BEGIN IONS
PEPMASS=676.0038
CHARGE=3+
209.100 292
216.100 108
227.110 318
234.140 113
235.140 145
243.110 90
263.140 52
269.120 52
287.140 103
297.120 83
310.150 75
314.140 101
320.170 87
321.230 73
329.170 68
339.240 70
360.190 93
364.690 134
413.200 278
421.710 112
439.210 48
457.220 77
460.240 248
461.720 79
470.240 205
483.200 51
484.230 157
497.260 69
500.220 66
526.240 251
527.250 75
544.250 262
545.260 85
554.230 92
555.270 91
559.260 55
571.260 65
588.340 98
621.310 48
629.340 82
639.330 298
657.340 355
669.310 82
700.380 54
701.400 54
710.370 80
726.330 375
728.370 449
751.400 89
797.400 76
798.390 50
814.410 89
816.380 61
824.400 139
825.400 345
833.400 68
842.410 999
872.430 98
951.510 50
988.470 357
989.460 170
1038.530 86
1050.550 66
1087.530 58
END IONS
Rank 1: HATFSIANPVYVGNAAWAH
Estimated probability: 99%
Mass error: +1.9 ppm
Matched intensity: 68%
Bond coverage: 15 of 18
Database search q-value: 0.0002
Observed mass: 2024.990 Da
Specificity: one end was not made by the enzyme
Peak assignments: y2 (227.11); y4 (484.23); y5 (555.27); y6 (669.31); y7 (726.33); y8 (825.40); y9 (988.47); y10 (1087.53); b2 (209.10); b3 (310.15); b4 (457.22); b5 (544.25); b6 (657.34); b6²⁺ (329.17); b7 (728.37); b7²⁺ (364.69); b8 (842.41); b8²⁺ (421.71); b9²⁺ (470.24); b10 (1038.53); b4-H2O (439.21); b5-H2O (526.24); b6-H2O (639.33); b6-H2O²⁺ (320.17); b7-H2O (710.37); b8-H2O (824.40); b9-NH3²⁺ (461.72); b16-H2O²⁺ (798.39); a6 (629.34); a7 (700.38); internal GNA (243.11); internal VY (263.14); internal PVY (360.19)

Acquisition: The sample under study is from Rattus norvegicus. The study compares the hepatotoxicity of 3-n-butylphthalide and its major metabolites in primary human and rat hepatocytes, and maps covalent protein adducts formed by the reactive metabolite 3-OH-NBP. It also tests whether glutathione or N-acetylcysteine reduces these adducts. The single deposited run appears to be a control sample from rat hepatocytes. Proteins were subjected to digestion with trypsin. Instrument = Q Exactive HF-X.